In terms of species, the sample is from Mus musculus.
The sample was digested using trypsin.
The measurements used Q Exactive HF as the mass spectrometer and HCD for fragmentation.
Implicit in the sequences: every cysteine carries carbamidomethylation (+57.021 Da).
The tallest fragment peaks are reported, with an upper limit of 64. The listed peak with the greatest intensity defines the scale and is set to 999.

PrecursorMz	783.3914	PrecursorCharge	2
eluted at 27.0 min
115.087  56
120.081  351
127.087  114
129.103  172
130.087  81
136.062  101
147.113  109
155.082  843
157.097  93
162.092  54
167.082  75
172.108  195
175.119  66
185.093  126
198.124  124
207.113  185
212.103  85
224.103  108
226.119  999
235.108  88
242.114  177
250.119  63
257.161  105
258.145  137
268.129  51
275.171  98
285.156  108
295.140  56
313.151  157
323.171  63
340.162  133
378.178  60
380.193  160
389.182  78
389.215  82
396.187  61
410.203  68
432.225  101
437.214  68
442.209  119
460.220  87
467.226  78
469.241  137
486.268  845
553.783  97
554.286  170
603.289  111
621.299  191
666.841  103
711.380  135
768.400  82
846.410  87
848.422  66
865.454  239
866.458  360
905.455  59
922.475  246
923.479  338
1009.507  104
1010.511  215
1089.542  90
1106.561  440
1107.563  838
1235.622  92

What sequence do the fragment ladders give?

A precursor at m/z 783.3914 with charge 2+ means a neutral mass of 1564.768 Da.

y ions read from the C-terminal end; the starting point is water plus a proton (19.018):
y1 147.113: +128.095 = K
y2 275.171: +128.058 = Q
y3 389.215: +114.044 = N
y4 486.268: +97.053 = P
y6 711.380: +225.112 = possibly P + Q
y7 768.400: +57.020 = G
y8 865.454: +97.054 = P
y9 922.475: +57.021 = G
y10 1009.507: +87.032 = S
y11 1106.561: +97.054 = P
Delta (MH+ - last y): 459.21 = residues not identified by this step

b-ion ladder, read starting at the N-terminus, from a single proton (1.007):
b2 235.108: +234.101 = possibly A + Y, or F + S, or H + P
b4 389.182: +154.074 = possibly G + P
b5 460.220: +71.038 = A

These singly charged ions give only part of the sequence: (234.101 Da)(154.074 Da)APSGPG(225.112 Da)PNQK.

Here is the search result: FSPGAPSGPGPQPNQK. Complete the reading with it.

Gap 234.101 -> FS (234.100)
Gap 154.074 -> PG (154.074)
Gap 225.112 -> PQ (225.111)
Total: 1564.763 Da calculated, 1564.768 Da from the precursor.

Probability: 0.99
What each peak is: imm. F = 120.081, y(1)-18 = 129.103, y(1)-17 = 130.087, y(1) = 147.113, a(2) = 207.113, int. GPG = 212.103, int. SPG-18 = 224.103, int. PGA = 226.119, b(2) = 235.108, int. SPG = 242.114, y(2)-18 = 257.161, y(2)-17 = 258.145, y(2) = 275.171, int. SPGA = 313.151, int. PQP = 323.171, int. QPN = 340.162, int. PGPQ = 380.193, b(4) = 389.182, y(3) = 389.215, int. PSGPG = 396.187, int. PGAPS = 410.203, a(5) = 432.225, int. PQPN = 437.214, b(5)-18 = 442.209, b(5) = 460.220, int. PGAPSG = 467.226, y(4)-17 = 469.241, y(4) = 486.268, y(11)^2+ = 553.783, y(6) = 711.380, y(7) = 768.400, y(8)-17 = 848.422, y(8) = 865.454, y(9)-17 = 905.455, y(9) = 922.475, y(10) = 1009.507, y(11)-17 = 1089.542, y(11) = 1106.561